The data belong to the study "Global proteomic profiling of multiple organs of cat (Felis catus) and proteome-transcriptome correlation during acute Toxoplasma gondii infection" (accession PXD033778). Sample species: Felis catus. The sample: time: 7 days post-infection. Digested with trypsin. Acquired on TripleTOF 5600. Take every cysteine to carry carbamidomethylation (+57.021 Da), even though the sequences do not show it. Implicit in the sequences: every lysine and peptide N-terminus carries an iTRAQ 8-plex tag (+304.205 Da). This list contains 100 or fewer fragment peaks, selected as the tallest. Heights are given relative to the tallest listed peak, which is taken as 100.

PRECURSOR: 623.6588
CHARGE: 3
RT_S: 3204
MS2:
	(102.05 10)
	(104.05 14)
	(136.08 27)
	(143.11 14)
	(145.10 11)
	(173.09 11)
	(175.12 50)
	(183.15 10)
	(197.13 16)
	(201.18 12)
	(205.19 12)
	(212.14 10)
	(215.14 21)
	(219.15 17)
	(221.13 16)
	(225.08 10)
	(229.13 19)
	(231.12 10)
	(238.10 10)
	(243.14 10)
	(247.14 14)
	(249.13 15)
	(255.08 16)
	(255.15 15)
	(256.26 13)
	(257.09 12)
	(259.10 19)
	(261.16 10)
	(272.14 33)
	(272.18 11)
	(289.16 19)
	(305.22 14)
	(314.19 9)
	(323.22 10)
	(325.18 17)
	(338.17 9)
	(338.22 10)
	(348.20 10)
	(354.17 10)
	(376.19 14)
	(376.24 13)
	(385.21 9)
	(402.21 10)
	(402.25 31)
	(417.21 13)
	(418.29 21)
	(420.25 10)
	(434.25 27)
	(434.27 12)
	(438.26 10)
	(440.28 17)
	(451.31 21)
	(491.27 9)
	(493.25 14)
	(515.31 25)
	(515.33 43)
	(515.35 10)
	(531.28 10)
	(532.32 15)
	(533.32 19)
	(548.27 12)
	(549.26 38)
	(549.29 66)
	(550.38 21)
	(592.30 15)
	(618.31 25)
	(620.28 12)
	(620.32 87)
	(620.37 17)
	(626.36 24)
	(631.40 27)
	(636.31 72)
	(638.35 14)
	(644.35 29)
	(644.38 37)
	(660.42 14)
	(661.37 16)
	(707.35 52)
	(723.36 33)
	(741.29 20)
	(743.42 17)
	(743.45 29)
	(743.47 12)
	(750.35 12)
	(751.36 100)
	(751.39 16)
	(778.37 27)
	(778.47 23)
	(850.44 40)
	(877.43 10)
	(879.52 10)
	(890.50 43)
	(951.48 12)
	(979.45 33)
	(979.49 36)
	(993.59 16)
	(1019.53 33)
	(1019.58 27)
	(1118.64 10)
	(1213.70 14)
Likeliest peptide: EDAMVEFVELLNR
Certainty: 0.99
Elemental formula: C75[13C]7H133N20[15N]O26S; Order not shown by the fragments: none
Labelled peaks: Imm-M 104.05; y1 175.12; y2-NH3 272.14; y2 289.16; internal VEF 376.19; y3-NH3 385.21; y3 402.25; b1 434.25; y4 515.33; b2-H2O 531.28; b2 549.29; b3 620.32; y5-H2O 626.36; y5 644.38; a4 723.36; y6 743.45; b4 751.36; b5 850.44; y7 890.50; a6 951.48; b6 979.45; y9 1118.64